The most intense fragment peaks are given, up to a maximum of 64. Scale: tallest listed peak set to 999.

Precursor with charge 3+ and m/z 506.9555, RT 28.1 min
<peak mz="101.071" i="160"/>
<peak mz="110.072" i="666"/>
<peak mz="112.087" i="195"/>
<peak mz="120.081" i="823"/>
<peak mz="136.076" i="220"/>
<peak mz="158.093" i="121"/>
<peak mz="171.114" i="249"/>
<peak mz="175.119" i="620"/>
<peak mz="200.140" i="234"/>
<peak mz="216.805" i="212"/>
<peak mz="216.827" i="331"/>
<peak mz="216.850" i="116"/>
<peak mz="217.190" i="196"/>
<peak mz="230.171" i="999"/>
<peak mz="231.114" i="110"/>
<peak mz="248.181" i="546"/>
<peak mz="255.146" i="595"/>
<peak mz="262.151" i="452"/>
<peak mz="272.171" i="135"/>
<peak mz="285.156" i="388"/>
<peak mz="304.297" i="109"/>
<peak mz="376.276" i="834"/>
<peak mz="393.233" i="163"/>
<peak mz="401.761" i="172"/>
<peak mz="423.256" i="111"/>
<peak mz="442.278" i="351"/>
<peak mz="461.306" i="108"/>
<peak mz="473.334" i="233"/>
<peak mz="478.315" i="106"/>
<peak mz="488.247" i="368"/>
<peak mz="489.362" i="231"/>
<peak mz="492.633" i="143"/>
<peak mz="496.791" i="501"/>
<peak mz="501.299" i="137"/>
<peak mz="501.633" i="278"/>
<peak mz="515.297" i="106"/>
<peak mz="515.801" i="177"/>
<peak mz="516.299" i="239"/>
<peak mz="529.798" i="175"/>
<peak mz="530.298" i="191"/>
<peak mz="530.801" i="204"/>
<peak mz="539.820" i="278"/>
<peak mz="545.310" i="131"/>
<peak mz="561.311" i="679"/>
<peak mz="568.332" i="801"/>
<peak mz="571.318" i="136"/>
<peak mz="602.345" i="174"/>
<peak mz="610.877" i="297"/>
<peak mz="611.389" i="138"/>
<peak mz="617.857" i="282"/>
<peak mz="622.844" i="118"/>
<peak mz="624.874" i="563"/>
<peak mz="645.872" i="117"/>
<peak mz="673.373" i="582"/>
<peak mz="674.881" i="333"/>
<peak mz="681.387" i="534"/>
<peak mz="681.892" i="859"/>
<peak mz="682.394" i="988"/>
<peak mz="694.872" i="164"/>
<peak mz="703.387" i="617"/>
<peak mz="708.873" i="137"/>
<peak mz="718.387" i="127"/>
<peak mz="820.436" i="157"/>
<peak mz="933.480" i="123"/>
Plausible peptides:
#1 LGNIEFK[+229.1629]PESR	near certain
Chemical formula: C65[13C]4H112N17[15N]O20; Matched intensity: 33%; Backbone bonds with an ion: 9 of 10; Protein match: Unconventional myosin-Ib (Myo1b, Q05096); Location: 281-291; Organism: Rattus norvegicus; Order not shown by the fragments: P8-E9
Annotated peaks:
| m/z | ion |
|---|---|
| 175.119 | y1+ |
| 262.151 | y2+ |
| 488.247 | y4+ |
| 423.256 | y5++ |
| 496.791 | y6++ |
| 561.311 | y7++ |
| 617.857 | y8++ |
| 674.881 | y9++ |
| 703.387 | y10++ |
| 171.114 | b2+ |
| 285.156 | b3+ |
| 158.093 | y1-NH3+ |
| 694.872 | y10-NH3++ |
| 112.087 | imm. R-NH3 |
| 120.081 | imm. F |
| 230.171 | intact tag |

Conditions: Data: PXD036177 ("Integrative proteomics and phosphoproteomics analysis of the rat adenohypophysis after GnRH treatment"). The sample material stems from Rattus norvegicus. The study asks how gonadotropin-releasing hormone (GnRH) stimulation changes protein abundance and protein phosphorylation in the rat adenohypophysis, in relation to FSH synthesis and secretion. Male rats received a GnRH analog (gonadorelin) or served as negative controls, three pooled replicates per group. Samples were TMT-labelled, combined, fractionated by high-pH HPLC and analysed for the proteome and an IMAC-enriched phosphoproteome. Sample details: material: adenohypophysis; multiplexed conditions: negative control and GnRH (gonadorelin) treated. Digestion enzyme: trypsin. The spectra come from Q Exactive HF, and fragmentation was by HCD.